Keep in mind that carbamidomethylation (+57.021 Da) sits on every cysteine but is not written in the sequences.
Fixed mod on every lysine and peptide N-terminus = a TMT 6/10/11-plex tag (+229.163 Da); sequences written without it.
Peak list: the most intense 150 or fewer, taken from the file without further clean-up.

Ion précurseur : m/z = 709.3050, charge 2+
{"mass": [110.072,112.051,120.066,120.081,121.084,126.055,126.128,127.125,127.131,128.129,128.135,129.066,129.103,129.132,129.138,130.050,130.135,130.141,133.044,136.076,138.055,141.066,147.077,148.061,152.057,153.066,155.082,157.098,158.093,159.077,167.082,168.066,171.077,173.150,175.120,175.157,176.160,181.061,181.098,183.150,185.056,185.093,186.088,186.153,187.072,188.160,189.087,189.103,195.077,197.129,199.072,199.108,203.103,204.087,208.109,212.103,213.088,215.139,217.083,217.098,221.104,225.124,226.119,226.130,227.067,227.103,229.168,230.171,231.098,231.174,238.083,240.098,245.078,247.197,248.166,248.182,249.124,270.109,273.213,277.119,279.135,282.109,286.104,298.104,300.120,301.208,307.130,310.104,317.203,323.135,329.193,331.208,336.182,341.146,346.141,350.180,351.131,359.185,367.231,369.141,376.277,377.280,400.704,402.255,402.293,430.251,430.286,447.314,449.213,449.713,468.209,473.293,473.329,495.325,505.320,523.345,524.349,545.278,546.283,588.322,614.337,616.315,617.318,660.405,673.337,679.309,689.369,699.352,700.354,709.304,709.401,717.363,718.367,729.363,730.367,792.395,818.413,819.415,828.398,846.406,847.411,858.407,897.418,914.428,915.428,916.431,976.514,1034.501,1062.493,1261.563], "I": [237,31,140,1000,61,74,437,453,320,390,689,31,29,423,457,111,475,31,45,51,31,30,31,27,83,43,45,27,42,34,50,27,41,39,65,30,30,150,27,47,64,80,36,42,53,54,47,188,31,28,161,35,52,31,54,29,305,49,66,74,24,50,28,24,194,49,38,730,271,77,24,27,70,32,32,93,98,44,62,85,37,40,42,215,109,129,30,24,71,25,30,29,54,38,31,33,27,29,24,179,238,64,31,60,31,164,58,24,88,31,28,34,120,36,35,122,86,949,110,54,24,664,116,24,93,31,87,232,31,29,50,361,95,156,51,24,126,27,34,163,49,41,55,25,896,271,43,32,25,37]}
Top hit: AEDAEEAMS(ph)R
Certainty: 0.90
Molecular formula: C50[13C]4H90N14[15N]O25PS | Precursor mass error: +11.2 ppm | Protein's organism: Mus musculus | Measured neutral mass: 1416.595 Da | Order taken from the database: E5-S9
Fragment annotation: 545.278 -> b3, 230.171 -> cleaved tag, 128.135 -> tag reporter, 616.315 -> b4, 130.135 -> tag reporter, 129.138 -> tag reporter, 127.125 -> tag reporter, 126.128 -> tag reporter, 129.132 -> tag reporter, 128.129 -> tag reporter, 127.131 -> tag reporter, 430.251 -> b2, 301.208 -> b1, 617.318 -> b4 isotope, 546.283 -> b3 isotope, 231.174 -> cleaved tag isotope, 175.120 -> y1, 273.213 -> a1, 402.255 -> a2, 588.322 -> a4, 158.093 -> y1-NH3, 130.141 -> tag reporter, 709.304 -> prec(2+)

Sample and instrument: The material is from Mus musculus. Recorded for this sample: strain: C57BL/6J; material: pancreatic islets.